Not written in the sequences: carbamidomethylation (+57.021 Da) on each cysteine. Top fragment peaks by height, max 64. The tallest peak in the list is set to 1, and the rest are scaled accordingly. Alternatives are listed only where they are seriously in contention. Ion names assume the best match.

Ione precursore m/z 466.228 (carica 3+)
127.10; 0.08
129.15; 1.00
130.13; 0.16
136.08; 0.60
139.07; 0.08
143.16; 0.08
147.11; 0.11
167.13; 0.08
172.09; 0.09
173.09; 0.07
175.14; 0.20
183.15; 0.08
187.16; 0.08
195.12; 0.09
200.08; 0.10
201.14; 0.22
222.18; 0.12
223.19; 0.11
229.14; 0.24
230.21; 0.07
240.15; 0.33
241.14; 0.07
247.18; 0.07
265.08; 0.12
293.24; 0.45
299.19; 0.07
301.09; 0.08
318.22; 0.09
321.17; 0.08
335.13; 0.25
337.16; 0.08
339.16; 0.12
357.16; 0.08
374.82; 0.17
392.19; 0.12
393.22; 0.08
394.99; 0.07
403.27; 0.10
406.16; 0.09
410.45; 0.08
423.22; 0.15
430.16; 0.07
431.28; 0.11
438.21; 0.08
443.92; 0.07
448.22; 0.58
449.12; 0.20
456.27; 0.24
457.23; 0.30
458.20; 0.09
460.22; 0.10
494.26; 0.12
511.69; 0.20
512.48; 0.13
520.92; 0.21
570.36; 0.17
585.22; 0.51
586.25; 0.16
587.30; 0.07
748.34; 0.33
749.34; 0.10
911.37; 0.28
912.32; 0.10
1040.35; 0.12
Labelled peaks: y1 (175.14), y2 (335.13), y3 (448.22), y4 (585.22), y4^2 (293.24), y5 (748.34), y5^2 (374.82), y6 (911.37), y6^2 (456.27), y7 (1040.35), y7^2 (520.92), y8^2 (570.36), y9^3 (423.22), b3 (357.16), y3-H2O (430.16), y7-H2O^2 (511.69), b2-H2O (240.15), b3-H2O (339.16), prec-H2O^3 (460.22), Y immonium (136.08), y3 isotope (449.12), y4 isotope (586.25), y5 isotope (749.34), y6 isotope (912.32)
Putative peptide: EKVEYYHICR (0.99)
Calculated mass: 1395.6605 Da; Neutral mass: 1395.662 Da

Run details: Species: Plasmodium berghei anka. The study examines the role of the SKP1/Cullin1/FBXO1 E3 ubiquitin ligase complex across Plasmodium berghei development. These runs are anti-HA co-immunoprecipitations of HA-tagged complex components (for example RBX1, SKP1, FBXO1, FBXL2, CDPK1) from purified gametocytes or ookinetes, compared with untagged wild-type controls, to identify interacting proteins. Sample details: strain: ANKA; extract: anti-HA co-immunoprecipitation. Fragment masses are of low resolution, good to about 0.5 m/z.